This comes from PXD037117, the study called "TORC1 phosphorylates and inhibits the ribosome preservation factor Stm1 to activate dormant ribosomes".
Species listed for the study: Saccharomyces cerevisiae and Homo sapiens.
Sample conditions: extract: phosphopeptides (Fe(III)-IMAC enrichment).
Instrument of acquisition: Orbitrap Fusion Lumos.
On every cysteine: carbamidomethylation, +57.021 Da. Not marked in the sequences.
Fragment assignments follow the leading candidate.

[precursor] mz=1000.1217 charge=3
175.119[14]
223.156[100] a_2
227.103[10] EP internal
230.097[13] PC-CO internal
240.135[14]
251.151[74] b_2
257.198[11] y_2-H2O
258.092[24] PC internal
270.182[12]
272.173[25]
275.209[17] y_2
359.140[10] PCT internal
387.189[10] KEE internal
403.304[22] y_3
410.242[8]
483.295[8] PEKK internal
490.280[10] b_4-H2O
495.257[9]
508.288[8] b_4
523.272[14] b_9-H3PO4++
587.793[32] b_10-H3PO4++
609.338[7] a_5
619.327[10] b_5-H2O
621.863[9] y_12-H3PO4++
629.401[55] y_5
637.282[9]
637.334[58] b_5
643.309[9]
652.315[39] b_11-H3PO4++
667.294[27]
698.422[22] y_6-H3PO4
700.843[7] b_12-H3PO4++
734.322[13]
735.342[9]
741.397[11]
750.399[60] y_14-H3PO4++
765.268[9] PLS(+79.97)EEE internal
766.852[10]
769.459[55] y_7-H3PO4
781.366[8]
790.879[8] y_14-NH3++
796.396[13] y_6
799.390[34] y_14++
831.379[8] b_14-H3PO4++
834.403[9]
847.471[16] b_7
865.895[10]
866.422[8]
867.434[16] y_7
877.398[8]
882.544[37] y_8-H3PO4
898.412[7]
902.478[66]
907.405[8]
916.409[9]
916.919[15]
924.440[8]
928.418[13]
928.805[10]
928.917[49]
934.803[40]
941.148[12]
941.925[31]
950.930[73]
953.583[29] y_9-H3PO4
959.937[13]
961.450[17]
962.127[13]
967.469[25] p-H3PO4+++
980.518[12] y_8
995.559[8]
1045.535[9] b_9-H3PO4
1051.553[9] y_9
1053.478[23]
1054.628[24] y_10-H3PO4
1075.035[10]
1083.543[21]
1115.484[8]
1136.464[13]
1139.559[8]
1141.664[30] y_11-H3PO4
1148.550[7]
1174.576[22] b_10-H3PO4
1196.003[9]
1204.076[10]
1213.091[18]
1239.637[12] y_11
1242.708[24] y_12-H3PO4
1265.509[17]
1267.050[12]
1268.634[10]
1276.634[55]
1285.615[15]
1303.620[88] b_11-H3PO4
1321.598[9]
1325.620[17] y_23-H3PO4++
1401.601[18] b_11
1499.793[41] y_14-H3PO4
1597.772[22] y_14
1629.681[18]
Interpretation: HIKEEPLS(+79.97)EEEPCTSTAIAS(+79.97)PEKKK
Reliability: 99%
Mods: phosphorylation on S8 and phosphorylation on S20; Theoretical neutral mass: 2997.3444 Da; Precursor error: -0.4 ppm; Bonds covered: 13 of 24; Residues the ladder does not order: H1-I2, K3-E4, P6-L7, S8-E11, P12-T14, S15-T16, P21-E22